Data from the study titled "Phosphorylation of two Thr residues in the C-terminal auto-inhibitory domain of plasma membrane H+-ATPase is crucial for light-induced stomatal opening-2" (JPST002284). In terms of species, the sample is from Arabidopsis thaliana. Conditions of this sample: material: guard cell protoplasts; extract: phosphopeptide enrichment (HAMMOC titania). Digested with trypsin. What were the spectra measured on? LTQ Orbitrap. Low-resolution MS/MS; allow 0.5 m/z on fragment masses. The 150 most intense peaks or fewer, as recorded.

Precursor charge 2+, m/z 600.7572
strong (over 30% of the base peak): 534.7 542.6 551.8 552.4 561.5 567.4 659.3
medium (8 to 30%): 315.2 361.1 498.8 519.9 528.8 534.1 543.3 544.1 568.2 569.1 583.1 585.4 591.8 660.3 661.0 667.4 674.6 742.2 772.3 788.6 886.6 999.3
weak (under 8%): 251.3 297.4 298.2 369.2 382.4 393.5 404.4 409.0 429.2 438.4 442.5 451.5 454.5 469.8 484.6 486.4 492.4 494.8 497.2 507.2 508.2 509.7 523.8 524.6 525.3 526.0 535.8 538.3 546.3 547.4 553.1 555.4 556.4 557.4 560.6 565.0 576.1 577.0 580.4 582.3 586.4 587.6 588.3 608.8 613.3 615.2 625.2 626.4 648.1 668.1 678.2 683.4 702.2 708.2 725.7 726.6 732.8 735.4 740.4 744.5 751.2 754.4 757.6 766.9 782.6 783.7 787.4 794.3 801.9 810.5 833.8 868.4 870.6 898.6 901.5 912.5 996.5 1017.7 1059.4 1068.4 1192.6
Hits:
- NSLNIS(+79.97)MRDA (firm, 99%)
Mods: phosphorylation on S6 | Molecular formula: C44H78N15O20PS | Backbone bonds with an ion: 8 of 9 | Precursor neutral mass: 1199.500 Da | Stretches of unproven order: D9-A10
Annotation:
  298.2 b3-NH3
  315.2 b3
  361.1 y3
  429.2 b4
  492.4 y4
  498.8 b8^2
  525.3 b5-NH3
  534.7 y9-H2O^2
  542.6 b5
  544.1 y9^2
  551.8 precursor-H3PO4^2
  561.5 y5-H3PO4
  591.8 precursor-H2O^2
  659.3 y5
  660.3 y5 M+1
  772.3 y6
  788.6 y7-H3PO4
  868.4 y7-H2O
  886.6 y7
  898.6 b8-H3PO4
  901.5 y8-H3PO4
  996.5 b8
  999.3 y8